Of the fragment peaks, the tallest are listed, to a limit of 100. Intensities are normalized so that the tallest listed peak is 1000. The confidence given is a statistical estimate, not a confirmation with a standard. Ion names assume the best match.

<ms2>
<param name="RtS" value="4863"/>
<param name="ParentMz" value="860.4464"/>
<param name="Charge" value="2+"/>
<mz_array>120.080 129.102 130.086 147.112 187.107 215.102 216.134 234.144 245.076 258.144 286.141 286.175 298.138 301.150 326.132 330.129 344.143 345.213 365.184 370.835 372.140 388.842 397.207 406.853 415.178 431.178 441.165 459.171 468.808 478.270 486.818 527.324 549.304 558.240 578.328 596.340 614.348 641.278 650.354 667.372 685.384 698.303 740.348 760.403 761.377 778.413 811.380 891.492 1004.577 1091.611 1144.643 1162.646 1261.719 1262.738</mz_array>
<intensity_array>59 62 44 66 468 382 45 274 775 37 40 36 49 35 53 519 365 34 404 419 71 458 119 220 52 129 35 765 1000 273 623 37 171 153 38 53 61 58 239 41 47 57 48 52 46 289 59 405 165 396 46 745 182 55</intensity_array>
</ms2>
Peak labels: y1 at 147.112; y2 at 234.144; y3 at 365.184; y4 at 478.270; y5 at 549.304; y6 at 650.354; y7 at 778.413; y8 at 891.492; y9 at 1004.577; y10 at 1091.611; y11 at 1162.646; y12 at 1261.719; b2 at 215.102; b3 at 330.129; b4 at 459.171; b5 at 558.240; y1-H2O at 129.102; y1-NH3 at 130.086; y2-H2O at 216.134; y7-H2O at 760.403; y7-NH3 at 761.377; y11-H2O at 1144.643; b4-H2O at 441.165; b7-H2O at 698.303; b8-H2O at 811.380; a2 at 187.107; a4 at 431.178; int DE at 245.076; int VAS at 258.144; int TAI at 286.175; int QTA at 301.150; int VDE-H2O at 326.132; int VDE at 344.143; int DEVA at 415.178
Match: DVDEVASLLQTAIMSK
Posterior probability: 99%
Competing matches: none found
Mods: none
Molecular formula: C73H126N18O27S
Theoretical neutral mass: 1718.8761 Da
Precursor error: +1.3 ppm
Share of listed intensity explained: 69%
Backbone bonds with an ion: 14 of 15
Measured neutral mass: 1718.878 Da

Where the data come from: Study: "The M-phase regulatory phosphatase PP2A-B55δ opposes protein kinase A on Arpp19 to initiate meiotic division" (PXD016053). Sample origin: Xenopus laevis. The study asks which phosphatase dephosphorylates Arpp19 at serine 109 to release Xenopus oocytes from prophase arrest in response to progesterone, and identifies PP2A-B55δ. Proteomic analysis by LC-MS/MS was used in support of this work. Proteins trypsin-digested overnight, desalted on ZipTip C18; nanoLC (50 cm PepMap C18, 98 min gradient) on Q Exactive Plus, full scan 70,000 resolution, HCD Top20 data-dependent MS/MS. The digest was prepared with trypsin. Run on Q Exactive Plus.